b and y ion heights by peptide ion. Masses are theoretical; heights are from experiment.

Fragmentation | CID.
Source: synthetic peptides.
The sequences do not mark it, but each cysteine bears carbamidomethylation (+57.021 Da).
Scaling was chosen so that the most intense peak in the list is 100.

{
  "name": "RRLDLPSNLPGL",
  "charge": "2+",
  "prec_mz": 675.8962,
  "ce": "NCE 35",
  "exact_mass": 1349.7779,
  "mz": [286.176,313.210,399.260,419.748,426.294,476.770,533.312,541.320,581.838,600.335,610.349,654.405,697.388,810.472,838.489,952.532,1065.616,1194.684],
  "rel_int": [22,11,5,2,4,29,29,100,10,1,25,18,16,92,1,4,7,2],
  "ion": ["y_3+","b_2+","y_4+","b_7++","b_3+","b_8++","b_9++","b_4+","b_10++","y_6+","b_11++","b_5+","y_7+","y_8+","b_7+","b_8+","b_9+","y_11+"]
}

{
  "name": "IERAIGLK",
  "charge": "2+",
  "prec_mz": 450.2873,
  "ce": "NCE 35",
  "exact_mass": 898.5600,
  "mz": [147.113,215.655,243.134,260.197,317.218,320.692,329.224,377.235,393.745,399.235,430.302,470.272,501.340,583.356,640.378,657.441,753.462,786.483],
  "rel_int": [15,3,5,3,15,2,74,1,13,4,4,4,4,23,29,42,100,7],
  "ion": ["y_1+","y_4++","b_2+","y_2+","y_3+","b_6++","y_6++","b_7++","y_7++","b_3+","y_4+","b_4+","y_5+","b_5+","b_6+","y_6+","b_7+","y_7+"]
}

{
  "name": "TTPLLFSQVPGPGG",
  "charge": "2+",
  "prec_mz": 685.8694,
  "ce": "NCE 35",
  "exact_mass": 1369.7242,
  "mz": [230.114,287.135,384.188,413.239,483.256,526.324,611.315,673.392,698.347,760.424,845.415,888.483,958.499,987.551,1084.604,1141.625],
  "rel_int": [9,4,100,3,19,7,6,100,70,1,12,14,4,40,2,2],
  "ion": ["y_3+","y_4+","y_5+","b_4+","y_6+","b_5+","y_7+","b_6+","y_8+","b_7+","y_9+","b_8+","y_10+","b_9+","b_10+","b_11+"]
}

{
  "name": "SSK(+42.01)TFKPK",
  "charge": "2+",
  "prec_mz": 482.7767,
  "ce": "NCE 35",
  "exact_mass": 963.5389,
  "mz": [147.113,175.071,223.616,244.166,260.168,297.150,310.692,345.177,361.198,372.261,395.745,409.724,439.261,446.225,519.329,593.293,620.377,721.388,790.482,818.441,877.514],
  "rel_int": [21,15,4,71,14,8,2,25,8,32,91,28,46,44,38,31,100,19,31,60,1],
  "ion": ["y_1+","b_2+","b_4++","y_2+","y_4++","b_5++","y_5++","b_3+","b_6++","y_3+","y_6++","b_7++","y_7++","b_4+","y_4+","b_5+","y_5+","b_6+","y_6+","b_7+","y_7+"]
}

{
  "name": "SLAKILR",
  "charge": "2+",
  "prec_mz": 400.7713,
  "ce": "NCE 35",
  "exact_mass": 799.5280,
  "mz": [175.119,200.631,201.123,257.173,265.195,272.160,288.203,300.713,313.715,357.255,401.287,513.340,529.382,600.419,626.424],
  "rel_int": [16,10,30,4,6,6,16,62,1,18,11,6,46,100,4],
  "ion": ["y_1+","b_4++","b_2+","b_5++","y_4++","b_3+","y_2+","y_5++","b_6++","y_6++","y_3+","b_5+","y_4+","y_5+","b_6+"]
}

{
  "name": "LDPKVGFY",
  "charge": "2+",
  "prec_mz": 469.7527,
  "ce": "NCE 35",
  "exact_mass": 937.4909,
  "mz": [182.081,229.118,355.697,710.387,757.424,825.414],
  "rel_int": [2,33,100,75,4,1],
  "ion": ["y_1+","b_2+","y_6++","y_6+","b_7+","y_7+"]
}

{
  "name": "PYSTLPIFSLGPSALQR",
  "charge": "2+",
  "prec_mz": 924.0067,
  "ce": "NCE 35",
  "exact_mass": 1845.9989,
  "mz": [348.155,416.262,449.203,487.299,562.287,643.367,659.340,671.383,699.909,728.405,772.424,793.949,841.489,875.480,1006.524,1075.589,1119.609,1176.630,1188.674,1285.726,1398.810,1499.858,1586.890,1672.895],
  "rel_int": [4,1,4,2,13,2,2,14,1,27,4,2,8,2,2,9,5,4,2,100,4,2,2,2],
  "ion": ["b_3+","y_3+","b_4+","y_4+","b_5+","y_12++","b_6+","y_6+","y_13++","y_7+","b_7+","y_15++","y_8+","y_16++","b_9+","y_10+","b_10+","b_11+","y_11+","y_12+","y_13+","y_14+","y_15+","b_16+"]
}

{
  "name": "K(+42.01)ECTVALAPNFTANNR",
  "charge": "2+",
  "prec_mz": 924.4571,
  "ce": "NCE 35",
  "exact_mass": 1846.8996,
  "mz": [300.155,403.205,460.186,474.242,561.234,575.290,660.302,722.358,731.339,836.401,844.423,915.460,933.454,1004.491,1117.575,1126.556,1188.612,1273.625,1287.680,1374.672,1388.728,1445.709,1548.759],
  "rel_int": [2,2,4,2,2,6,7,2,6,1,18,12,100,71,22,1,43,3,5,1,2,1,3],
  "ion": ["b_2+","y_3+","b_3+","y_4+","b_4+","y_5+","b_5+","y_6+","b_6+","y_7+","b_7+","b_8+","y_8+","y_9+","y_10+","b_10+","y_11+","b_11+","y_12+","b_12+","y_13+","b_13+","y_14+"]
}